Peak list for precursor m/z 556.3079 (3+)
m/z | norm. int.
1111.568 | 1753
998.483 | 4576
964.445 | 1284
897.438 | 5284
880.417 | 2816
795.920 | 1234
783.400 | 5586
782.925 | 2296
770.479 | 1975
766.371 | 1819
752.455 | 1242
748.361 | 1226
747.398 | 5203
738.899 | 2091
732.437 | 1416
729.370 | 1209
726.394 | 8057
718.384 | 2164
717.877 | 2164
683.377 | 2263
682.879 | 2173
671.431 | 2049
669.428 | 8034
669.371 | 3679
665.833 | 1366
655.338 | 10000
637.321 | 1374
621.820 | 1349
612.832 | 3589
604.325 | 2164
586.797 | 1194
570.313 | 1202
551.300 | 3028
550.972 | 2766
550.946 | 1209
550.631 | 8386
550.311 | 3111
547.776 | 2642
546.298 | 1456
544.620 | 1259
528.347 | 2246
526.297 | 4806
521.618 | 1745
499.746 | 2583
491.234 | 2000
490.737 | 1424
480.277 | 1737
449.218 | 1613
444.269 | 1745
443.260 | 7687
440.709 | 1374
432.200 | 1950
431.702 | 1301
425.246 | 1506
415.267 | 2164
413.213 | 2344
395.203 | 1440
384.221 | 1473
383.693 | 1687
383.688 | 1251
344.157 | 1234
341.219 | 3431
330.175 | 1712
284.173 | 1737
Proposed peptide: SKNIILTNQEIEHK (0.99)
Modifications: none; Elemental formula: C72H123N21O24; Calculated mass: 1665.9050 Da; Bonds covered: 11 of 13; Precursor neutral mass: 1665.902 Da; Residues whose order the peaks leave open: S1-K2, H13-K14
Ion assignments: 655.338 [y5] | 550.631 [precursor-17(3+)] | 726.394 [y12(2+)] | 669.428 [b6] | 443.260 [b4] | 783.400 [y6] | 897.438 [y7] | 526.297 [y4] | 998.483 [y8] | 669.371 [y11(2+)] | 612.832 [y10(2+)] | 341.219 [int(NII)] | 550.311 [precursor-18(3+)] | 880.417 [y7-17] | 547.776 [y9-17(2+)] | 499.746 [y8(2+)] | 413.213 [y3] | 683.377 [b12-18(2+)] | 415.267 [a4] | 604.325 [y10-17(2+)] | 717.877 [y12-17(2+)] | 718.384 [y12-17(2+) M+1] | 491.234 [y8-17(2+)] | 770.479 [b7] | 766.371 [y6-17] | 1111.568 [y9] | 284.173 [y2] | 330.175 [b3] | 383.693 [y6-17(2+)] | 449.218 [y7(2+)] | 425.246 [b4-18] | 395.203 [y3-18] | 490.737 [y8-18(2+)] | 440.709 [y7-17(2+)] | 637.321 [y5-18] | 752.455 [b7-18] | 344.157 [int(TNQ)]

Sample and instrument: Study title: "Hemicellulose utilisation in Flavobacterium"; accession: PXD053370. Taxon: Flavobacterium sp. F52. Proteolysis was carried out with trypsin. Recorded on Orbitrap Fusion.